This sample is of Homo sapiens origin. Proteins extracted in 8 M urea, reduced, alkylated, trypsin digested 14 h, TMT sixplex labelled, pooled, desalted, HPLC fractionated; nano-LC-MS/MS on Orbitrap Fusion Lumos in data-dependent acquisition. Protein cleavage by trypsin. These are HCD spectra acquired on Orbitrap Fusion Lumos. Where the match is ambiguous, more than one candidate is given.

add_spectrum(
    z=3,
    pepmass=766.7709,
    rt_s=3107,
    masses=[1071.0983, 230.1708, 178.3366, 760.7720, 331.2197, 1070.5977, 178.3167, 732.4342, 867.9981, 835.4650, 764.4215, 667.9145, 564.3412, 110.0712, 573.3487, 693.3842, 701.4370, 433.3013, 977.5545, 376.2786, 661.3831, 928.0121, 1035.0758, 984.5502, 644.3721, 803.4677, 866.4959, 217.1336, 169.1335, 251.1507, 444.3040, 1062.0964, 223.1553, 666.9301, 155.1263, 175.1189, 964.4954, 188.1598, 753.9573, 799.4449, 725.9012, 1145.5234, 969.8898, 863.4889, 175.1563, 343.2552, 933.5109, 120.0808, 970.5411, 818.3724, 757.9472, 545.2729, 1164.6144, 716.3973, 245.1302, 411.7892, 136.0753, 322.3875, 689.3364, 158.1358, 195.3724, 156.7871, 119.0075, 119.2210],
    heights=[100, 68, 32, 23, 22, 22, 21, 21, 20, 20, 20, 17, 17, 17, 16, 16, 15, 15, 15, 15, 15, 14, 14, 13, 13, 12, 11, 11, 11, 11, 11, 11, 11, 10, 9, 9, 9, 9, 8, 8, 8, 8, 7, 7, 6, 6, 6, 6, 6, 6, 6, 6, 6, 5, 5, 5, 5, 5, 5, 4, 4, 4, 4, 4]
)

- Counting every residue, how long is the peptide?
  Number of residues: 14.

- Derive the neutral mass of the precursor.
  Result 2297.291 Da; calc: (m/z − 1.00728) × 3.

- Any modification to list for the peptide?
  Yes, the peptide carries a TMT 6/10/11-plex tag on K4, a TMT 6/10/11-plex tag on K7 and a TMT 6/10/11-plex tag on K14.

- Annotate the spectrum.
  376.2786,y1+
433.3013,y2+
564.3412,y3+
693.3842,y4+
764.4215,y5+
835.4650,y6+
964.4954,y7+
661.3831,y8++
725.9012,y9++
799.4449,y10++
701.4370,b4+
977.5545,b6+
667.9145,b7++
732.4342,b8++
803.4677,b10++
867.9981,b11++
933.5109,b12++
760.7720,parent-H2O+++
120.0808,imm(F)
230.1708,intact tag

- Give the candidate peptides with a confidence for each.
  TIEK(+229.16)FEK(+229.16)EAAEMGK(+229.16)
Conf.: confident, 99%

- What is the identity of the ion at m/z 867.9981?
  The peak at m/z 867.9981 is the ion b11++, which here means the first 11 residues (TIEKFEKEAAE), charge 2+.

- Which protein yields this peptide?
  Elongation factor 1-alpha 1 (EEF1A1, P68104), residues 38 to 51 (other genes whose proteins hold it: 2).

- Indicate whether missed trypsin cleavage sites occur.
  Total missed: 2 (after K4 and K7).